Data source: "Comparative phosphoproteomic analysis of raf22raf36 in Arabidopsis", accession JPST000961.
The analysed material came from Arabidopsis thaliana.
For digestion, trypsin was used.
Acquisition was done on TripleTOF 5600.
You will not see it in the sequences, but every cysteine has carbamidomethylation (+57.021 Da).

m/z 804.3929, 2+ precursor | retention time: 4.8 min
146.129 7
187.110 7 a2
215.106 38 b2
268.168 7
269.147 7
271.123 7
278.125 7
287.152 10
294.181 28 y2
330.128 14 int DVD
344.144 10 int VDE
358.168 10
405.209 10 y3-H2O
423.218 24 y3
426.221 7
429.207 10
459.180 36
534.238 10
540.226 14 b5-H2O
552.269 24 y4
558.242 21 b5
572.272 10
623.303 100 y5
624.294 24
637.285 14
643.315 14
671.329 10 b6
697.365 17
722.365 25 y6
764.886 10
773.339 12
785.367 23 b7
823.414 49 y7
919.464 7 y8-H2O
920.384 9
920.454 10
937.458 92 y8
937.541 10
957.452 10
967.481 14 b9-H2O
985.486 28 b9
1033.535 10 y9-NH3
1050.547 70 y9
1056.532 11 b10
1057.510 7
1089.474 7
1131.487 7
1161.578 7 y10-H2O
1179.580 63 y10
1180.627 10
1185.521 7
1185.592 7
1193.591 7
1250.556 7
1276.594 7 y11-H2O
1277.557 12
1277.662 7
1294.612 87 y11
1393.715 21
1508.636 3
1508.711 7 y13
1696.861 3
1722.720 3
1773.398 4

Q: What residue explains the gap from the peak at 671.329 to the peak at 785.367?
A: The difference is 114.038, which corresponds to asparagine (N), residue mass 114.043.

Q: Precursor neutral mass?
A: First m/z − 1.00728, then × 2: 1606.771 Da.

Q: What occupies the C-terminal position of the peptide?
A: K, that is, lysine.

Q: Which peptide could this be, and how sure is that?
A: VDVDELNTVAEEFK
Confidence: 99%

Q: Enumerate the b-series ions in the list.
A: b2, b5, b6, b7, b9 and b10.